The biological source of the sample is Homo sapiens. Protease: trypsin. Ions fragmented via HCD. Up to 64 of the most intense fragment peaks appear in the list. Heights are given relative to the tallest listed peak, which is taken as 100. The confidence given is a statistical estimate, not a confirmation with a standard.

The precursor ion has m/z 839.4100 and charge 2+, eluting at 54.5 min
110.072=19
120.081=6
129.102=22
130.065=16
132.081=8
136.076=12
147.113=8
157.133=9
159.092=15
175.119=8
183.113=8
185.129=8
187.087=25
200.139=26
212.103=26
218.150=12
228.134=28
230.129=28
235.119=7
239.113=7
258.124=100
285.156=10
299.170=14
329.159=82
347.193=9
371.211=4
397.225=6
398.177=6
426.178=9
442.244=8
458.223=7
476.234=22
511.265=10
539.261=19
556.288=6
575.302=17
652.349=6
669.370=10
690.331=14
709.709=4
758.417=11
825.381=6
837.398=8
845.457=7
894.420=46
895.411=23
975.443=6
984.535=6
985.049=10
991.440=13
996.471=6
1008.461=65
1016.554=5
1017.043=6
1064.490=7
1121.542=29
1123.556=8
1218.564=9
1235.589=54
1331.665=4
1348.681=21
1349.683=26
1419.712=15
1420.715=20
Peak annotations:
120.081 Imm-F
129.102 y(1)-H2O
147.113 y(1)
157.133 internal AL-CO
159.092 Imm-W
185.129 internal AL
200.139 y(2)-H2O
218.150 y(2)
228.134 internal LN
230.129 a(2)
258.124 b(2)
285.156 internal LNG
299.170 internal ALN
329.159 b(3)
347.193 y(3)
371.211 internal WAL
442.244 b(4)
458.223 y(4)-H2O
476.234 y(4)
539.261 b(5)-NH3
556.288 b(5)
575.302 y(5)
652.349 b(6)-NH3
669.370 b(6)
690.331 y(6)
837.398 y(7)
894.420 y(8)
991.440 y(9)-NH3
1008.461 y(9)
1121.542 y(10)
1218.564 y(11)-NH3
1235.589 y(11)
1348.681 y(12)
1349.683 y(12) isotope
1419.712 y(13)
1420.715 y(13) isotope
Leading candidate: AWALNLNGFDVEEAK as its M+1 isotope 0.90
Molecular formula: C76H113N19O24; Monoisotopic mass: 1675.8206 Da; Bonds covered: 13 of 14; Protein match: Cell division cycle protein 20 homolog (CDC20, Q12834); Protein's organism: Homo sapiens; Measured neutral mass: 1676.805 Da (M+1 peak); Residues the ladder does not order: A1-W2